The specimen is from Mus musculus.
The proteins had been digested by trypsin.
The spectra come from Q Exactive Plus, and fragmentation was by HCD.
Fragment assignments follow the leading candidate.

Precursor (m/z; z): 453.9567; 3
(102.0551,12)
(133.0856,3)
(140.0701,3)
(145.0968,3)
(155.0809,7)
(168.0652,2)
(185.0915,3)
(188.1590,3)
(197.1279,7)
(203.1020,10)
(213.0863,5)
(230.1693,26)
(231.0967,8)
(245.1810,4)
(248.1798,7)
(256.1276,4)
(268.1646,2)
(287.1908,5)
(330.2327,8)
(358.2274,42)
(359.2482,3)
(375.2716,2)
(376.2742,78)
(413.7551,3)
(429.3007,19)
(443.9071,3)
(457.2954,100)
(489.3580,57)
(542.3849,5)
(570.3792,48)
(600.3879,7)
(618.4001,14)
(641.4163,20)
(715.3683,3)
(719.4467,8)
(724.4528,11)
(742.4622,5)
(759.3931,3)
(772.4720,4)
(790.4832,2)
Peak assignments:
* 102.0551 = imm(E)
* 203.1020 = internal-TE-CO
* 213.0863 = internal-TE-H2O
* 230.1693 = cleaved tag
* 231.0967 = internal-TE
* 245.1810 = y2²⁺
* 287.1908 = b1
* 330.2327 = a2
* 358.2274 = b2
* 359.2482 = y1-NH3
* 376.2742 = y1
* 429.3007 = a3
* 457.2954 = b3
* 489.3580 = y2
* 542.3849 = a4
* 570.3792 = b4
* 600.3879 = y3-H2O
* 618.4001 = y3
* 641.4163 = b5
* 719.4467 = y4
* 724.4528 = b6-H2O
* 742.4622 = b6
* 772.4720 = y5-H2O
* 790.4832 = y5
Putative peptide: (+229.16)-GAVIATELK(+229.16) [firm, 99%]
Molecular formula: C56[13C]8H112N12[15N]2O17
Theoretical neutral mass: 1358.8539 Da
Mass error: -4.1 ppm
Intensity explained: 90%
Bond coverage: 8 of 8
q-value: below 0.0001
Protein match: Eukaryotic translation initiation factor 3 subunit D (Eif3d, O70194)
Protein's organism: Mus musculus
Observed mass: 1358.848 Da